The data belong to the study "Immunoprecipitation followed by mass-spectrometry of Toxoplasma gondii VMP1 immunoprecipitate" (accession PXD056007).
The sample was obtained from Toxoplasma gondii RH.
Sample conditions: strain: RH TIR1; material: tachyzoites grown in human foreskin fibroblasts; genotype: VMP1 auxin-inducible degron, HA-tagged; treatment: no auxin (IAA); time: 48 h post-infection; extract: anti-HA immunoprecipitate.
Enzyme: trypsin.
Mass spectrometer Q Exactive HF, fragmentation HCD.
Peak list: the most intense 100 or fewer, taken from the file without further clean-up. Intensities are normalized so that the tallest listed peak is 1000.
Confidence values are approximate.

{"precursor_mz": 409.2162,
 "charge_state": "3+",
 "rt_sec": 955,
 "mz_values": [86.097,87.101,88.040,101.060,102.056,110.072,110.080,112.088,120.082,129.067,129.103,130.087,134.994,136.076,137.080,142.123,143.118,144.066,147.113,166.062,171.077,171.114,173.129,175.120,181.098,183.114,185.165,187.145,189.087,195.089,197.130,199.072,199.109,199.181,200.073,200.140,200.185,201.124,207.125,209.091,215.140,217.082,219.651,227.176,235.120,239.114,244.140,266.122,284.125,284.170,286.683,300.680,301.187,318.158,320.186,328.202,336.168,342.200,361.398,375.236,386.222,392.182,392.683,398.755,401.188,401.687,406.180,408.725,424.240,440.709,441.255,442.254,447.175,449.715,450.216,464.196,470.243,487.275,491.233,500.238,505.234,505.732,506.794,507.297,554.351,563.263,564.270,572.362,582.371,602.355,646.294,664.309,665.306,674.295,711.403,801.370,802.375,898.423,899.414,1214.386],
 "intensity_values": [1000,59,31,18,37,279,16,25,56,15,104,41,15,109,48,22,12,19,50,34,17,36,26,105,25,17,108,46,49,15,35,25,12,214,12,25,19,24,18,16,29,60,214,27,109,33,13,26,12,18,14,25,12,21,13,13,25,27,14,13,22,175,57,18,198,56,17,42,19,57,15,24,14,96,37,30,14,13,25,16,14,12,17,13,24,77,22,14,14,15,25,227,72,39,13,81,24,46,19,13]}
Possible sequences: {"LITPHTVC[Carbamidomethyl]ER": "99%"}
PTMs: carbamidomethylation on C8; Precursor error: -1.4 ppm; Bonds covered: 7 of 9; Measured neutral mass: 1224.627 Da; Order taken from the database: C8-E9
Fragment annotation:
ion	m/z
y1+	175.120
y3+	464.196
y4+	563.263
y5+	664.309
y6+	801.370
y6++	401.188
y7+	898.423
y7++	449.715
y8++	500.238
b2+	227.176
y5-H2O+	646.294
y6-H2O++	392.182
y7-H2O++	440.709
y8-H2O++	491.233
a2+	199.181
int TP-CO	171.114
int TV-CO	173.129
int TP-H2O	181.098
int TV-H2O	183.114
int IT-CO	187.145
int IT-H2O	197.130
int TP	199.109
int TV	201.124
int PH-CO	207.125
int IT	215.140
int PH	235.120
int HT	239.114
int TPH-H2O	318.158
int TPH	336.168
L/I immonium	86.097
E immonium	102.056
H immonium	110.072
R-NH3 immonium	112.088
L/I immonium isotope	87.101
a2+ isotope	200.185
y6-H2O++ isotope	392.683
y6++ isotope	401.687
y7++ isotope	450.216
y4+ isotope	564.270
y6+ isotope	802.375